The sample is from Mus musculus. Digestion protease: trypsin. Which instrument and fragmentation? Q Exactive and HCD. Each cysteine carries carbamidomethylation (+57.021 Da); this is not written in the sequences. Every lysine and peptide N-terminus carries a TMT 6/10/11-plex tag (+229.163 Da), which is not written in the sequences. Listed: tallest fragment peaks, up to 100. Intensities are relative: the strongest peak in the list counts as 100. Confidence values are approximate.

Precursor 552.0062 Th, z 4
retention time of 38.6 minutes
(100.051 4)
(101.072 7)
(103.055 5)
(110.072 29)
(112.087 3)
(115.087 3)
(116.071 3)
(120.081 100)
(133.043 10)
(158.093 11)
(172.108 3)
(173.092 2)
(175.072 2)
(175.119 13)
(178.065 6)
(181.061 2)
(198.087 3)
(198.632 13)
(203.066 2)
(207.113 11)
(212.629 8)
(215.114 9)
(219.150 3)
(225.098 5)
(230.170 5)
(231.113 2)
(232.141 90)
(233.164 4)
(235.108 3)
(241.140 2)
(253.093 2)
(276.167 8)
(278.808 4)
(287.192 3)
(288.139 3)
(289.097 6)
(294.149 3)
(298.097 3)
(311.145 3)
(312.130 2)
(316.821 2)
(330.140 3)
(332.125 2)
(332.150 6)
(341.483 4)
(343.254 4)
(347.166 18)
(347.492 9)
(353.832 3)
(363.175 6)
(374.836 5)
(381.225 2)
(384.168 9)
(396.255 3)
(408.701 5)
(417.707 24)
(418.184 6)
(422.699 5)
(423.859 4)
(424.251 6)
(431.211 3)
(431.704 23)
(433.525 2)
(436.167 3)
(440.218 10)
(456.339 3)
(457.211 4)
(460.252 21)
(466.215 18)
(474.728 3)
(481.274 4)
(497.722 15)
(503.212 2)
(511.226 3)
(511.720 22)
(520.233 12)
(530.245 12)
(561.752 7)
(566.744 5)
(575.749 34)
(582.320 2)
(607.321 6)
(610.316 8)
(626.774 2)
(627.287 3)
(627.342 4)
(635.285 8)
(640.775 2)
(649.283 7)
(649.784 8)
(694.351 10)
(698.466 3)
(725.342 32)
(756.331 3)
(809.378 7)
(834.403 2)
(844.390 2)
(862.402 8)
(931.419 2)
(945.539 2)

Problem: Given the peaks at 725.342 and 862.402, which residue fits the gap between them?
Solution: The step is 137.060; histidine (H) has residue mass 137.059 and matches it.

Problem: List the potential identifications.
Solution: GHGEDHCQFVDSFLDGR
Assignment confidence: 99%

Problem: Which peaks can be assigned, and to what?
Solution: 120.08 is imm F, 232.14 is y2, 575.75 is b8++, 725.34 is b5, 110.07 is imm H, 431.70 is b6++, 511.72 is b7++, 460.25 is y4, 347.17 is y3, 466.22 is b10+++, 175.12 is y1, 158.09 is y1-NH3, 207.11 is int SF-CO, 133.04 is imm C(cam), 694.35 is y6, 384.17 is b8+++, 215.11 is y2-NH3, 212.63 is b2++, 610.32 is b4, 862.40 is b6, 649.78 is b9++ iso1, 649.28 is b9++, 809.38 is y7, 101.07 is imm Q, 289.10 is int CQ, 424.25 is b2, 607.32 is y5, 363.18 is b5++, 230.17 is tag ion, 422.70 is b6-H2O++, 225.10 is int DH-CO, 566.74 is b8-H2O++, 341.48 is b7+++, 481.27 is b3, 288.14 is b6+++, 396.26 is a2, 330.14 is y3-NH3, 436.17 is int CQF, 112.09 is imm R-NH3, 287.19 is b1, 756.33 is b11++, 298.10 is int HC, 235.11 is int SF, 253.09 is int DH, 834.40 is a6, 640.78 is b9-NH3++, 175.07 is int DS-CO, 203.07 is int DS, 241.14 is b3++, 582.32 is a4, 844.39 is b6-H2O